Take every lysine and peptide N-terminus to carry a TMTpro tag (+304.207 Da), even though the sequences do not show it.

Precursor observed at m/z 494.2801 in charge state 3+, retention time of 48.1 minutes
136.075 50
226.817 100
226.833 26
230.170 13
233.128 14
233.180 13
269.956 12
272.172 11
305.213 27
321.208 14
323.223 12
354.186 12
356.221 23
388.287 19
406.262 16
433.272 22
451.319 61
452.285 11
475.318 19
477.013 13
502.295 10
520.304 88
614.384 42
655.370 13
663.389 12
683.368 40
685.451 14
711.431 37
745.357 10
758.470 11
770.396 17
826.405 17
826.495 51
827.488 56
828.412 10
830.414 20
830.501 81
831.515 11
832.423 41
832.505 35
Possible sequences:
1. TNYSPYK, 99%
Mods: only the fixed ones
Theoretical neutral mass: 1479.8219 Da
Mass error: -2.3 ppm
Explained intensity: 38%
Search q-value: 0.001
Protein match: Ribosomal RNA small subunit methyltransferase G (rsmG, A0A150WLL1)
Residues: 7-13
Species: Bdellovibrio bacteriovorus
Fragment matches: immonium Y (136.075), intact tag (305.213), y(3)++ (356.221), b(1)+ (406.262), y(1)+ (451.319), b(2)-H2O+ (502.295), b(2)+ (520.304), y(2)+ (614.384), a(3)+ (655.370), b(3)+ (683.368), y(3)+ (711.431), b(4)+ (770.396)

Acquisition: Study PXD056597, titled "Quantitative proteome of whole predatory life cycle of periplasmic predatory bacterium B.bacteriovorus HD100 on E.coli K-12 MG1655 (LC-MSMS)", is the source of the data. Sample from Bdellovibrio bacteriovorus HD100. Conditions of this sample: strain: HD100 and K-12 MG1655; material: cell pellet; genotype: wild type; medium: Ca/HEPES buffer. The protease here was trypsin. MS instrument: Orbitrap Fusion Lumos.